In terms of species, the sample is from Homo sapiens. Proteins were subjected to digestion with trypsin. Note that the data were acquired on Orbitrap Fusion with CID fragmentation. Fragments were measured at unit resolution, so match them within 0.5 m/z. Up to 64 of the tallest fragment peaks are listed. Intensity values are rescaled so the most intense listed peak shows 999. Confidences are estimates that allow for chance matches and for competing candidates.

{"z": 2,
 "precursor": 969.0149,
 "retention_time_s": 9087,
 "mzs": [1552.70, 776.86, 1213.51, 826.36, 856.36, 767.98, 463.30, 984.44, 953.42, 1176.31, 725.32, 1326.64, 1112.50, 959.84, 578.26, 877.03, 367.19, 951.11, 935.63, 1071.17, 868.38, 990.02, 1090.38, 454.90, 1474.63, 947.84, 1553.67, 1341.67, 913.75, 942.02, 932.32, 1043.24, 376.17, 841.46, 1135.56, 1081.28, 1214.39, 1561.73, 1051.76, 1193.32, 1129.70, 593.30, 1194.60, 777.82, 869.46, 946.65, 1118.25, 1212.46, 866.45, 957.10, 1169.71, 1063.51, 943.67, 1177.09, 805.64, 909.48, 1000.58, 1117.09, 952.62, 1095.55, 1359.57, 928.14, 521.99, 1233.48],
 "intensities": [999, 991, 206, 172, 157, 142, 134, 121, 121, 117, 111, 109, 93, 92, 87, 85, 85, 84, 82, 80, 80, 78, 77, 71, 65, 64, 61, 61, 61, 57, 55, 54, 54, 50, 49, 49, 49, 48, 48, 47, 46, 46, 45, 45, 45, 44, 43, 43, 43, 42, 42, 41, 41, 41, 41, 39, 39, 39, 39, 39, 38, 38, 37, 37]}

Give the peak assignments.
| m/z | ion |
|---|---|
| 1552.70 | y11 |
| 776.86 | y11^2 |
| 1213.51 | y8 |
| 826.36 | y12^2 |
| 856.36 | y5 |
| 767.98 | y11-H2O^2 |
| 463.30 | y2 |
| 984.44 | y6 |
| 953.42 | b9 |
| 725.32 | y4 |
| 1326.64 | y9 |
| 1112.50 | y7 |
| 959.84 | parent-H2O^2 |
| 578.26 | y3 |
| 877.03 | y13^2 |
| 367.19 | b4-H2O |
| 868.38 | y13-H2O^2 or y13-NH3^2 |
| 1474.63 | b13 |
| 1553.67 | y11 iso1 |
| 1341.67 | b12-H2O |
| 376.17 | y1 |
| 1214.39 | y8 iso1 |
| 1561.73 | b14 |
| 593.30 | b6-H2O |
| 1194.60 | b11-H2O |
| 1212.46 | b11 |
| 1063.51 | b10-H2O |
| 1095.55 | y7-NH3 |
| 1359.57 | b12 |

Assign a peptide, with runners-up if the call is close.
ALTVPELTQQMFDSK[+229.1629]
Match confidence: 99%

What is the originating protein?
Tubulin beta-2A chain (TUBB2A, Q13885), residues 283 to 297 (other genes whose proteins hold it: 1).

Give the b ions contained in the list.
b9, b11, b12, b13 and b14.

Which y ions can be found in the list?
y1, y2, y3, y4, y5, y6, y7, y8, y9, y11, y12 and y13.

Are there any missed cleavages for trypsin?
The peptide contains none.